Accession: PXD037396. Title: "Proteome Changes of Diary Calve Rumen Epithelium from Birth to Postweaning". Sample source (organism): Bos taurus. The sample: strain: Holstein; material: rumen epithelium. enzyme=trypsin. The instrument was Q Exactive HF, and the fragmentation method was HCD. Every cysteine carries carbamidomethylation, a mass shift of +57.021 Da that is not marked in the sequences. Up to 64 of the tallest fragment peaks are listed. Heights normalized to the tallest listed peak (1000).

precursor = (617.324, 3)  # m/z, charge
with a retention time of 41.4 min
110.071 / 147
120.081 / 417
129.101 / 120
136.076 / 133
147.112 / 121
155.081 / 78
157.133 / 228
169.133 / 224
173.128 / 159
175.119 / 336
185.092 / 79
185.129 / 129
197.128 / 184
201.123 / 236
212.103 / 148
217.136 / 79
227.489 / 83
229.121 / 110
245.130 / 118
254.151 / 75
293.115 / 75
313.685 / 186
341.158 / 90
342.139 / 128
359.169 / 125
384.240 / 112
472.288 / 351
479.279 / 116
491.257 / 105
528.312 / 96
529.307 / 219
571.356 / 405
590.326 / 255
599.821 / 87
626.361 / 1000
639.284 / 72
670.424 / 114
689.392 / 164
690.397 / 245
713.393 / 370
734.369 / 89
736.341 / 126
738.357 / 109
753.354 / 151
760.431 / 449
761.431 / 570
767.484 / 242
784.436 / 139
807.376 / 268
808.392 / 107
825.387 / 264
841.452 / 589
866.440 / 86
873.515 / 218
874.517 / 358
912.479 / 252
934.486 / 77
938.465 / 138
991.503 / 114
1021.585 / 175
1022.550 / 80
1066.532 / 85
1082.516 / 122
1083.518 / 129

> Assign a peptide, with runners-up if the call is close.
APHN(deam)GFLSLAGASPGPVTR [90%]

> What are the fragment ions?
110.071 is H immonium | 120.081 is F immonium | 155.081 is int PG | 157.133 is int LA-CO | 169.133 is int PV-CO | 173.128 is int LS-CO | 175.119 is y1 | 185.092 is int SP | 185.129 is int LA | 197.128 is int PV | 201.123 is int LS | 254.151 is int GPV | 313.685 is y6 2+ | 472.288 is y4 | 529.307 is y5 | 626.361 is y6 | 713.393 is y7 | 738.357 is b7 | 784.436 is y8 | 807.376 is b8-H2O | 825.387 is b8 | 841.452 is y9 | 912.479 is y10 | 938.465 is b9 | 991.503 is b10-H2O | 1066.532 is b11

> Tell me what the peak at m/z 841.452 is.
Peak at m/z 841.452, assigned y9: the last 9 residues (GASPGPVTR), charge 1+.

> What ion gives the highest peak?
Ion y6 is the peak at m/z 626.361: the last 6 residues (PGPVTR), charge 1+.

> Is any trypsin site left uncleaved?
No missed sites.

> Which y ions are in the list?
y1, y4, y5, y6, y7, y8, y9 and y10.